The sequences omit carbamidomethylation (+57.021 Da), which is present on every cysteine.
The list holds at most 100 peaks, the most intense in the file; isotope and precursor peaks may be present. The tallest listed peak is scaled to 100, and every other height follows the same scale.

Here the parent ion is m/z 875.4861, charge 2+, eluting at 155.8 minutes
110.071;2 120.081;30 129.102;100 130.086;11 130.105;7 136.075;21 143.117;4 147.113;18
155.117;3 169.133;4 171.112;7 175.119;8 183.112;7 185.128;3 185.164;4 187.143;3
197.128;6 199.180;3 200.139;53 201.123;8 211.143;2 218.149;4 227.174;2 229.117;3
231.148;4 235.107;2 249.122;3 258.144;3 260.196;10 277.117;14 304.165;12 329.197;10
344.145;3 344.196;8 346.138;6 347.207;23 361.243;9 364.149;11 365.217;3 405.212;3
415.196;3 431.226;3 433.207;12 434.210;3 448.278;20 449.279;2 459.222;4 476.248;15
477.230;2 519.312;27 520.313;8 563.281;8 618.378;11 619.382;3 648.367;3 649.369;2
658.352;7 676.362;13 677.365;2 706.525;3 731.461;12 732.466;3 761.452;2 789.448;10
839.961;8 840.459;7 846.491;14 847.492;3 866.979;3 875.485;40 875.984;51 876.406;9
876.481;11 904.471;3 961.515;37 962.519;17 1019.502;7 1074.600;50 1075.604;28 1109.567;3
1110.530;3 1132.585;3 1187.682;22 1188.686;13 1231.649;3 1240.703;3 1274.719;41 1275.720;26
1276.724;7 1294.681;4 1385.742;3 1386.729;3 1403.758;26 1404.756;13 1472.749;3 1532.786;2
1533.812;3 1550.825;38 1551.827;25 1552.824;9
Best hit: AKFESLIDDLVASTIK - almost certain, 99%
Precursor error: +0.9 ppm
Intensity explained: 88%
Measured neutral mass: 1748.958 Da
Peak labels: immonium F 120.081 | y1-H2O 129.102 | y1-NH3 130.086 | y1-H2O 13C 130.105 | internal VA-CO 143.117 | y1 147.113 | internal VA 171.112 | b2-NH3 183.112 | internal LI-CO 199.180 | b2 200.139 | internal SL 201.123 | internal LI 227.174 | internal ID 229.117 | internal FE-CO 249.122 | internal VAS 258.144 | y2 260.196 | internal FE 277.117 | b3-H2O 329.197 | internal IDD 344.145 | internal FES-H2O 346.138 | b3 347.207 | y3 361.243 | internal FES 364.149 | internal KFE 405.212 | y4 448.278 | y4 13C 449.279 | b4-NH3 459.222 | b4 476.248 | internal FESL 477.230 | y5 519.312 | y5 13C 520.313 | b5 563.281 | y6 618.378 | y6 13C 619.382 | a6 648.367 | a6 13C 649.369 | b6-H2O 658.352 | b6 676.362 | b6 13C 677.365 | y7 731.461 | y7 13C 732.466 | a7 761.452 | b7 789.448 | y15^2 839.961 | y15^2 13C 840.459 | y8 846.491 | y8 13C 847.492 | prec^2 875.485 | prec^2 13C 875.984 | a8 876.481 | b8 904.471 | y9 961.515 | y9 13C 962.519 | b9 1019.502 | y10 1074.600 | y10 13C 1075.604 | b10 1132.585 | y11 1187.682 | y11 13C 1188.686 | b11 1231.649 | y12 1274.719 | y12 13C 1275.720 | y12 13C2 1276.724 | y13-H2O 1385.742 | y13-NH3 1386.729 | y13 1403.758 | y13 13C 1404.756 | b14-H2O 1472.749 | y14-NH3 1533.812 | y14 1550.825 | y14 13C 1551.827 | y14 13C2 1552.824

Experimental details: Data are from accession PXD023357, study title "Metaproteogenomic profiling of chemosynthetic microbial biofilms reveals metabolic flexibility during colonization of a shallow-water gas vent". Sample details: organism: microbial mat metagenome (Epsilon- and Gammaproteobacteria); material: filamentous microbial biofilm; setting: shallow-water marine gas vent, about 3 m depth; extract: total protein, Laemmli buffer and urea, in-gel trypsin digest; method: label-free nanoLC-MS/MS, C18, Q Exactive HF, data-dependent acquisition. Peptides were generated by digestion with trypsin.